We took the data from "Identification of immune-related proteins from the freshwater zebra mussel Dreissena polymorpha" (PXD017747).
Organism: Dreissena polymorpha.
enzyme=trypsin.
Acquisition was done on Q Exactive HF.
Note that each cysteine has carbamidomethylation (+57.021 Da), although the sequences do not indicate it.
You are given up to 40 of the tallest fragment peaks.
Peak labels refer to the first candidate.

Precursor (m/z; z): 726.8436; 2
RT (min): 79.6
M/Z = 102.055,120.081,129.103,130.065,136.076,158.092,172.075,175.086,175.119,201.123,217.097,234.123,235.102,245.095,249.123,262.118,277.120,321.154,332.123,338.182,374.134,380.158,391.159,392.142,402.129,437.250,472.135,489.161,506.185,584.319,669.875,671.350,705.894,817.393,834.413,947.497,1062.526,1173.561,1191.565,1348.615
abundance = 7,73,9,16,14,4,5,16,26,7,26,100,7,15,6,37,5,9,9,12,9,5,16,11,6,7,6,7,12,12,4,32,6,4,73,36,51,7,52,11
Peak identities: 102.06 (immonium E), 120.08 (immonium F), 136.08 (immonium Y), 158.09 (y1-NH3), 175.12 (y1), 234.12 (a2), 245.10 (b2-NH3), 249.12 (int. FE-CO), 262.12 (b2), 277.12 (int. FE), 321.15 (y2-NH3), 338.18 (y2), 374.13 (b3-NH3), 391.16 (b3), 392.14 (int. FED), 437.25 (y3), 489.16 (b4-NH3), 506.19 (b4), 584.32 (y4), 671.35 (y5), 817.39 (y6-NH3), 834.41 (y6), 947.50 (y7), 1062.53 (y8), 1173.56 (y9-H2O), 1191.57 (y9)
Best hit: NFEDIYSFVYR (0.99)
PTMs: none; Intensity explained: 83%; Cleavages seen: 9 of 10; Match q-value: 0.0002; From protein: Dyp-type peroxidase C-terminal domain-containing protein (DPMN_065845, A0A9D4BSD4); Residues: 207-217; Measured neutral mass: 1451.673 Da